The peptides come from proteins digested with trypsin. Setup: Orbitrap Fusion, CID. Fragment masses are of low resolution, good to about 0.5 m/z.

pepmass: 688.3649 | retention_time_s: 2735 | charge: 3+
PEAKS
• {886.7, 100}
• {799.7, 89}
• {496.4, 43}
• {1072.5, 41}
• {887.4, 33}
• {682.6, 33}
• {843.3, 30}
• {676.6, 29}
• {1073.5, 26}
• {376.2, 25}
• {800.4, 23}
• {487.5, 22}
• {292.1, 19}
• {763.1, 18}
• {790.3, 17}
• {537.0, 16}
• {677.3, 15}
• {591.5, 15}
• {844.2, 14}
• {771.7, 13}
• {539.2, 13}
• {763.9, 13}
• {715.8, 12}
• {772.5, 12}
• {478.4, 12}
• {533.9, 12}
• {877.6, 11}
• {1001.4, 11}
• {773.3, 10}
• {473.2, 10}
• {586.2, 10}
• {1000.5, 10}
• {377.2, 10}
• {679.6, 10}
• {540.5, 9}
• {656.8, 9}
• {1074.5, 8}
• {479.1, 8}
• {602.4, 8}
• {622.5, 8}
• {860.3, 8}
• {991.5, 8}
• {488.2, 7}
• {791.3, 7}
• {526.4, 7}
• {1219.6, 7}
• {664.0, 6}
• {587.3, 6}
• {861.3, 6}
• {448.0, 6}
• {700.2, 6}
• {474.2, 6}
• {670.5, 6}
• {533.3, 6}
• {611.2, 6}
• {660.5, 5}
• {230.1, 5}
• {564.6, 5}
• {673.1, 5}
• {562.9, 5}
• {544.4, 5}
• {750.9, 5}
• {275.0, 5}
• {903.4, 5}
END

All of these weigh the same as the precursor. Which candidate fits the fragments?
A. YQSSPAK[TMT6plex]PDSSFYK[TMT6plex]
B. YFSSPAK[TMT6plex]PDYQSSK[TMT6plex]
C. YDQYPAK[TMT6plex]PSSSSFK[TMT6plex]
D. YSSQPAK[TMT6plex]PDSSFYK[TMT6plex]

Option A: YQSSPAK[TMT6plex]PDSSFYK[TMT6plex]. Matched b and y ions by option: 20 for A, 5 for B, 2 for C and 17 for D.

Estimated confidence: confident
Assigned peaks: 275.0 -> b2-NH3, 292.1 -> b2, 376.2 -> y1, 448.0 -> b4-H2O, 496.4 -> b7^2+, 533.3 -> y10^3+, 537.0 -> y7^2+, 539.2 -> y2, 591.5 -> y12^3+, 602.4 -> b9^2+, 682.6 -> p-H2O^3+, 715.8 -> y8^2+, 750.9 -> y9^2+, 763.1 -> b12^2+, 799.7 -> y10^2+, 843.3 -> y11^2+ or y5-NH3, 860.3 -> y5, 877.6 -> y12-H2O^2+, 886.7 -> y12^2+, 991.5 -> b7, 1072.5 -> y7, 1073.5 -> y7 M+1